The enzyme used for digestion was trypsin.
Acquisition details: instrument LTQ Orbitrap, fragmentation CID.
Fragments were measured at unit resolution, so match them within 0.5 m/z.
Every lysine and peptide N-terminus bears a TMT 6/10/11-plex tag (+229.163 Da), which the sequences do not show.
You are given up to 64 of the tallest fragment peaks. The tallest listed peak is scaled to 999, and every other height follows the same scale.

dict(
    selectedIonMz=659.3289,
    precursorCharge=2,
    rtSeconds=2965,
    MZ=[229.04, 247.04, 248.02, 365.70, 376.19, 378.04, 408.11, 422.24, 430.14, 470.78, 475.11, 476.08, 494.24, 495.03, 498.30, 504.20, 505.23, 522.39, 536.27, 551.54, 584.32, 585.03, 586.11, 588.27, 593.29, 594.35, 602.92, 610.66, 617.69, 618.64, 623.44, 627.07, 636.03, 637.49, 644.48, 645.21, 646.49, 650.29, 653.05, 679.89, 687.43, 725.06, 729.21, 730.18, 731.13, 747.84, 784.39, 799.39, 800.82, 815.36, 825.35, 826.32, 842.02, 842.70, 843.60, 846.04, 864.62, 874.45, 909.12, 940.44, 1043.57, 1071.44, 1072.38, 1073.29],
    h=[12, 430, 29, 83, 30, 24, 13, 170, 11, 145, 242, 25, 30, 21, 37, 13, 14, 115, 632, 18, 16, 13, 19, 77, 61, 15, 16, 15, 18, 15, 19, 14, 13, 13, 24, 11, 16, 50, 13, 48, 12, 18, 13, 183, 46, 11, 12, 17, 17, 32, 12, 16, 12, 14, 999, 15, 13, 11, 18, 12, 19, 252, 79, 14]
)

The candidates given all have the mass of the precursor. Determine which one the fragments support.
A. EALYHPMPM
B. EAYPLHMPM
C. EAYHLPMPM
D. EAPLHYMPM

C, sequence EAYHLPMPM. Matches among the b and y ions: 11 for A, 10 for B, 16 for C and 8 for D.

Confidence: 99%
Fragment annotation:
y2: 247.04
b4(2+): 365.70
y3: 378.04
b5(2+): 422.24
b6(2+): 470.78
y4: 475.11
y4 13C: 476.08
b7(2+): 536.27
y5: 588.27
b3: 593.29
b3 13C: 594.35
parent-H2O(2+): 650.29
b4: 730.18
b4 13C: 731.13
a5: 815.36
b7: 1071.44
b7 13C: 1072.38